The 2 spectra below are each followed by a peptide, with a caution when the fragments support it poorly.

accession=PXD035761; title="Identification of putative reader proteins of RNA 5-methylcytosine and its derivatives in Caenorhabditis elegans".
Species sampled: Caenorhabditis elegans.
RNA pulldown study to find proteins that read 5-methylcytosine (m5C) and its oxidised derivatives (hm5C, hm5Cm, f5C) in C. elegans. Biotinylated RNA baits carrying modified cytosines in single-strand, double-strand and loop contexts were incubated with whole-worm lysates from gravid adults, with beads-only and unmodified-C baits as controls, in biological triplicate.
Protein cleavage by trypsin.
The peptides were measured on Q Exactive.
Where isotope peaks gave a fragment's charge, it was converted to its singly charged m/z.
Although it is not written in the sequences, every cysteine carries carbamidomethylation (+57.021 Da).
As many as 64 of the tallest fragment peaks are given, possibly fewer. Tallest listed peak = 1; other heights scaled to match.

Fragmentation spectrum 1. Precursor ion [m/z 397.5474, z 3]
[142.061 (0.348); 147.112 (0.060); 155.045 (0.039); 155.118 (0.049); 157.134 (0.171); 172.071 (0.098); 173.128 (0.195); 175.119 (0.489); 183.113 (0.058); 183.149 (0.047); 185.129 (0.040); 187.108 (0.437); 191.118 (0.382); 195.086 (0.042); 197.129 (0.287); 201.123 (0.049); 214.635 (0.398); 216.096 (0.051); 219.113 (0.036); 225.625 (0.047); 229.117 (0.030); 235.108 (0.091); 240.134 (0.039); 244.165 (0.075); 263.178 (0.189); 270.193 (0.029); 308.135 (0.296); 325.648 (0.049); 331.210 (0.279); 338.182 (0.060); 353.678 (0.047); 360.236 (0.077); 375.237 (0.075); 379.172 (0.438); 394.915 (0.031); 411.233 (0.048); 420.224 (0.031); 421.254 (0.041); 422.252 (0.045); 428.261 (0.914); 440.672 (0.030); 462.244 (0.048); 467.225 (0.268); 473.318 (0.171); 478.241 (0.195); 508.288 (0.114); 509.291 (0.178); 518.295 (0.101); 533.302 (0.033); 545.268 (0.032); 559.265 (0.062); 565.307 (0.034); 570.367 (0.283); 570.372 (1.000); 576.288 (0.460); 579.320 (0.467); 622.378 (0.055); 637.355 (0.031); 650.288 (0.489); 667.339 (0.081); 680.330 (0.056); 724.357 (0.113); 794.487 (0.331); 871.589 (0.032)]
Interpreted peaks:
y(1): 175.119
y(3): 331.210
y(4): 428.261
y(4)²⁺: 214.635
b(3): 308.135
b(4): 379.172
b(5): 478.241
b(7): 650.288
b(7)²⁺: 325.648
y(4)-NH3: 411.233
Ranked matches:
1. (+26.02)-SGHAVGDIPGVR (0.75)
2. other (0.25)

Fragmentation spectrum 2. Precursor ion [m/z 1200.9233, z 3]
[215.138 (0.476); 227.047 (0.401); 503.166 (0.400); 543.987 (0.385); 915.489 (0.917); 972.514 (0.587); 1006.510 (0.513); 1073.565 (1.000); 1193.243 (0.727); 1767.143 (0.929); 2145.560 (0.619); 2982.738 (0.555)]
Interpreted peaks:
y(10): 915.489
y(11): 972.514
y(12): 1073.565
y(22)²⁺: 1006.510
b(2): 215.138
int(DEEE): 503.166
Ranked matches:
1. TLADEEEVLFDLVDGKN(+0.98)GPEAANVTGPAGVNVSGSK (0.50)
2. TLADEEEVLFDLVDGKNGPEAAN(+0.98)VTGPAGVNVSGSK (0.10)
3. other (0.40)